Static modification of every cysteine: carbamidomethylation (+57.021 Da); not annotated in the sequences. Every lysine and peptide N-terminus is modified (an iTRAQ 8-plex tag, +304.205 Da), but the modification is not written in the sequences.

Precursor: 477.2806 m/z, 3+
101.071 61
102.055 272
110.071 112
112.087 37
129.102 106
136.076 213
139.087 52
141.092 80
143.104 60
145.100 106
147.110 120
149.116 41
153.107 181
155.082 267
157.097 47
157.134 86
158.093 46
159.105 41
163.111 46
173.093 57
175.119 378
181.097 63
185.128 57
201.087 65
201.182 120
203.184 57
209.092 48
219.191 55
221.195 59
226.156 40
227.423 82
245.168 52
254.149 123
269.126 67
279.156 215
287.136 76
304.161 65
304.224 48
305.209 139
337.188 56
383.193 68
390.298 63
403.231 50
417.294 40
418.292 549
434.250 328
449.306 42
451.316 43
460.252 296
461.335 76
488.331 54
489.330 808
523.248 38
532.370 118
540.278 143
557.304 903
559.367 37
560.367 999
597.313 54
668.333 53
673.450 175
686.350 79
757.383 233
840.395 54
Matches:
- LAAIAEPGVER: firm
Modifications: only the fixed ones; Precursor mass error: -3.0 ppm; Share of listed intensity explained: 71%; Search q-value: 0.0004; Protein: Proteasome subunit beta (PSMB6, A0A452FSD2); Protein positions: 210-220; Measured neutral mass: 1428.820 Da; Residues the ladder does not order: none
Ions assigned: [(560.367, "b3"), (557.304, "y5"), (489.330, "b2"), (418.292, "b1"), (175.119, "y1"), (460.252, "y4"), (102.055, "immonium E"), (155.082, "internal PG"), (757.383, "y7"), (279.156, "y5^2"), (673.450, "b4"), (540.278, "y5-NH3"), (254.149, "internal PGV"), (532.370, "a3"), (129.102, "internal GV-CO"), (157.134, "internal AI-CO"), (686.350, "y6"), (287.136, "y2-NH3"), (461.335, "a2"), (383.193, "internal EPGV"), (201.087, "internal AE"), (304.161, "y2"), (390.298, "a1"), (173.093, "internal AE-CO"), (185.128, "internal AI"), (668.333, "y6-H2O"), (403.231, "y3"), (157.097, "internal GV"), (158.093, "y1-NH3"), (112.087, "immonium R-NH3")]

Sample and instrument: This one is from Capra hircus. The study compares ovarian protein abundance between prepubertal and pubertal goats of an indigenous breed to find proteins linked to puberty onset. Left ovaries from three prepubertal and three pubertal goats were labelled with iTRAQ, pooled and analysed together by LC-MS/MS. Experimental condition: strain: Anhui white goat; material: ovary; itraq mix: prepubertal and pubertal ovaries. The proteins were cleaved with trypsin. The measurements were made on Q Exactive HF.